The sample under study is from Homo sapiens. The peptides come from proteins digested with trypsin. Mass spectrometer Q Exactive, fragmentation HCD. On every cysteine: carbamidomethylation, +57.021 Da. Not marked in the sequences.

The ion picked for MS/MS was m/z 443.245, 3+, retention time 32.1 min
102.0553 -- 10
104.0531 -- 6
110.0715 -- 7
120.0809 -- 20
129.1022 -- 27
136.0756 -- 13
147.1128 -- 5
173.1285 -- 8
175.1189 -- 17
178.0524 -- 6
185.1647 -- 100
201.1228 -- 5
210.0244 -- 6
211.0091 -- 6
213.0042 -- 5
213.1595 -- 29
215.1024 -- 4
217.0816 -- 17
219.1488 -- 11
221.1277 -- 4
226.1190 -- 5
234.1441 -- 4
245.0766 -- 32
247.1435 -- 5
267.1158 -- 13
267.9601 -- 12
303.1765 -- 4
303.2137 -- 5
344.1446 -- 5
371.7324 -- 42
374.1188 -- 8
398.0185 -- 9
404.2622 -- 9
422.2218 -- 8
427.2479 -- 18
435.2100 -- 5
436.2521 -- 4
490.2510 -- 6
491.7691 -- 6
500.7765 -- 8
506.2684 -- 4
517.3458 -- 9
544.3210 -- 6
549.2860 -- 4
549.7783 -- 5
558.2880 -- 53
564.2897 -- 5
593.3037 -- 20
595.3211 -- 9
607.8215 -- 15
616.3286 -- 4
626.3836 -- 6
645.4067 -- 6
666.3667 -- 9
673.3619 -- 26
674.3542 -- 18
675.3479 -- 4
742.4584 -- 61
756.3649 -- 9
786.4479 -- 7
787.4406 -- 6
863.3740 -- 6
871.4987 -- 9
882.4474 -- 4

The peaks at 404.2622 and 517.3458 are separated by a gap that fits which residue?
The difference is 113.0836, which corresponds to leucine or isoleucine (L/I), residue mass 113.0841.

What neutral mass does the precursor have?
1326.713 Da, calculated as (m/z − 1.00728) × 3.

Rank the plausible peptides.
LVDEEPQLTKR
Posterior probability: 0.99
Other contenders: none

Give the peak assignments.
102.0553 [imm. E]; 175.1189 [y1]; 185.1647 [a2]; 213.1595 [b2]; 215.1024 [VD internal]; 217.0816 [DE-CO internal]; 226.1190 [PQ internal]; 245.0766 [DE internal]; 303.2137 [y2]; 344.1446 [VDE internal]; 371.7324 [y6^2]; 374.1188 [DEE internal]; 404.2622 [y3]; 427.2479 [y7-H2O^2]; 436.2521 [y7^2]; 491.7691 [y8-H2O^2]; 500.7765 [y8^2]; 517.3458 [y4]; 549.2860 [y9-H2O^2]; 549.7783 [y9-NH3^2]; 558.2880 [y9^2]; 607.8215 [y10^2]; 645.4067 [y5]; 742.4584 [y6]; 871.4987 [y7]

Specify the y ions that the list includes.
y1, y2, y3, y4, y5, y6, y7, y8, y9 and y10.

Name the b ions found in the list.
b2.